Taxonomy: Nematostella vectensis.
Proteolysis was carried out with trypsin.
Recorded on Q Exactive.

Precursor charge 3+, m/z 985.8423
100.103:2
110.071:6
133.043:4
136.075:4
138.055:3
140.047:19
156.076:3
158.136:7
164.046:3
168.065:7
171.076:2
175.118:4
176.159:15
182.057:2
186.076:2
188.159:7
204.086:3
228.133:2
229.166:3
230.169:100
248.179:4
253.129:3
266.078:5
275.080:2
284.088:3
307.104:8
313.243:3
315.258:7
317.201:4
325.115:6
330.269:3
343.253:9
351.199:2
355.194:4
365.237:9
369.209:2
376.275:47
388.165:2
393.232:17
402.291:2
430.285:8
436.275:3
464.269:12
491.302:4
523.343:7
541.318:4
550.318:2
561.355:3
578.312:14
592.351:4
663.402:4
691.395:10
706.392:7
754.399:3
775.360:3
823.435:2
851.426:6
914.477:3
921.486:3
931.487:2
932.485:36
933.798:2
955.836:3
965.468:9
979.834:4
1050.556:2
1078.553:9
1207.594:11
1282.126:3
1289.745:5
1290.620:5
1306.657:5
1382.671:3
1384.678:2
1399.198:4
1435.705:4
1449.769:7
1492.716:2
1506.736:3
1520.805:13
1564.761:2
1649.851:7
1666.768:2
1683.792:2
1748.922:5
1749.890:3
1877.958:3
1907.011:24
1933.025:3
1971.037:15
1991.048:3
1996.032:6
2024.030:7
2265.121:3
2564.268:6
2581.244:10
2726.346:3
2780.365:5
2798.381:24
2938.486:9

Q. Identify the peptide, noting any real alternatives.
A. [+229.1629]-YANLC[+57.0215]NLEVEAC[+57.0215]K[+229.1629]PENTDK[+229.1629]
Reliability: 99%

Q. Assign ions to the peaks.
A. {"intact tag": 230.169, "y(1)+": 376.275, "y(6)+": 932.485, "b(1)+": 393.232, "b(3)+": 578.312, "y(9)+": 1520.805, "b(2)+": 464.269, "b(8)+": 1207.594, "b(4)+": 691.395, "b(6)+": 965.468, "b(7)+": 1078.553, "a(1)+": 365.237, "y(4)+": 706.392, "b(13)+": 2024.030, "y(10)+": 1649.851, "y(8)+": 1449.769, "a(13)+": 1996.032, "b(5)+": 851.426, "y(7)+": 1289.745, "b(9)+": 1306.657, "y(11)+": 1748.922, "b(18)++": 1290.620, "y(3)+": 592.351, "Y immonium": 136.075, "b(10)+": 1435.705, "y(2)+": 491.302, "C(cam) immonium": 133.043, "a(4)+": 663.402, "precursor-H2O+++": 979.834, "y(13)+": 1991.048, "b(11)+": 1506.736, "a(2)+": 436.275, "y(15)+": 2265.121, "y(12)+": 1877.958, "y(6)-H2O+": 914.477, "b(12)+": 1666.768, "a(5)+": 823.435, "a(7)+": 1050.556, "int. NLC[+57.0215]": 388.165, "a(3)+": 550.318, "int. C[+57.0215]N": 275.080, "int. NL": 228.133}

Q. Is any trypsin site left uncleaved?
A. No, none.

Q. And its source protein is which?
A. Kazal-like domain-containing protein (NEMVEDRAFT_v1g113651, A7SCV8), residues 82 to 100.

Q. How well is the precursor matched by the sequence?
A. Since the calculated m/z is 985.8435, the error works out to -1.2 ppm.